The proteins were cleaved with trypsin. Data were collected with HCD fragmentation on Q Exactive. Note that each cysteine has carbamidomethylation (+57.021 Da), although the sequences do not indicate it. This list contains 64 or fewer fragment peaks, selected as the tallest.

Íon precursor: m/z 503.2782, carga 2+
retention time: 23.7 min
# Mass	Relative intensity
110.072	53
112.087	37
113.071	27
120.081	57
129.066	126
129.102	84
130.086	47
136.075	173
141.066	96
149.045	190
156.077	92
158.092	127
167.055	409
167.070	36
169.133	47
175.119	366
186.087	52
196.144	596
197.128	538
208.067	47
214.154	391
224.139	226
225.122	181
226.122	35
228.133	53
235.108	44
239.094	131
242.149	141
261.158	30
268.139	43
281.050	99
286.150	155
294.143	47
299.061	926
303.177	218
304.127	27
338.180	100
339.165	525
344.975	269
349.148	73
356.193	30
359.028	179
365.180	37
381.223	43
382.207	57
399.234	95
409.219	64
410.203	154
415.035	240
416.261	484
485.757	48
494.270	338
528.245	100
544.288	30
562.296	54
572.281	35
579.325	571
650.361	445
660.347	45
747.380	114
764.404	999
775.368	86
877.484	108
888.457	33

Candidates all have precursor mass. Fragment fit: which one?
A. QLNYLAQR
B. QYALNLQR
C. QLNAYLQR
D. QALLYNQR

C

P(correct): 99%
Fragment matches: 112.087 -> imm(R-NH3); 136.075 -> imm(Y); 158.092 -> y1-NH3; 175.119 -> y1; 186.087 -> internal NA; 214.154 -> a2; 224.139 -> b2-H2O; 225.122 -> b2-NH3; 228.133 -> internal LN; 235.108 -> internal AY; 242.149 -> b2; 286.150 -> y2-NH3; 303.177 -> y2; 338.180 -> b3-H2O; 339.165 -> b3-NH3; 349.148 -> internal NAY; 356.193 -> b3; 399.234 -> y3-NH3; 409.219 -> b4-H2O; 410.203 -> b4-NH3; 416.261 -> y3; 494.270 -> prec-H2O^2+; 562.296 -> y4-NH3; 572.281 -> b5-H2O; 579.325 -> y4; 650.361 -> y5; 747.380 -> y6-NH3; 764.404 -> y6; 877.484 -> y7